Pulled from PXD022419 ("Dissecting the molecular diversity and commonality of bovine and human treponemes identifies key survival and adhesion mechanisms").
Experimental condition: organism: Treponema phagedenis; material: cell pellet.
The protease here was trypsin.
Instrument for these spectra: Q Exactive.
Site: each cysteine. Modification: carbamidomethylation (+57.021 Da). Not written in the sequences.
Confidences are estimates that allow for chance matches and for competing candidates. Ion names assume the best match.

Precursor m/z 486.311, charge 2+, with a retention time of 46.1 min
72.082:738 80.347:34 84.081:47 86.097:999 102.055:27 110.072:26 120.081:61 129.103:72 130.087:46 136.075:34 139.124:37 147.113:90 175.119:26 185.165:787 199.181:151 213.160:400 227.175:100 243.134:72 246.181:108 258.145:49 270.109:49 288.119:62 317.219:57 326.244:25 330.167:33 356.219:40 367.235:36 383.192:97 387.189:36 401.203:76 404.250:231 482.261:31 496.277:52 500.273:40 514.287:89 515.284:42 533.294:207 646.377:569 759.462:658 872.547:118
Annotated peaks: 147.113 y1 +K | 246.181 y2 +V | 317.219 y3 +A | 404.250 y4 +S | 533.294 y5 +E | 646.377 y6 +L | 759.462 y7 +I | 872.547 y8 +L | 213.160 b2 +VL | 326.244 b3 +I | 129.103 y1-H2O | 130.087 y1-NH3 | 515.284 y5-H2O | 258.145 y5-H2O++ | 185.165 a2 | 199.181 int. LI-CO | 227.175 int. LI | 243.134 int. LE | 270.109 int. ESA-H2O | 288.119 int. ESA | 330.167 int. LES | 356.219 int. ILE | 387.189 int. ESAV | 401.203 int. LESA | 72.082 imm V | 84.081 imm K-NH3 | 86.097 imm L/I | 102.055 imm E
Top candidate: VLILESAVK - 0.95
Mods: none; Explained intensity: 91%; Bonds covered: 8 of 8; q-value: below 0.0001; Order not fixed by the main ion series: none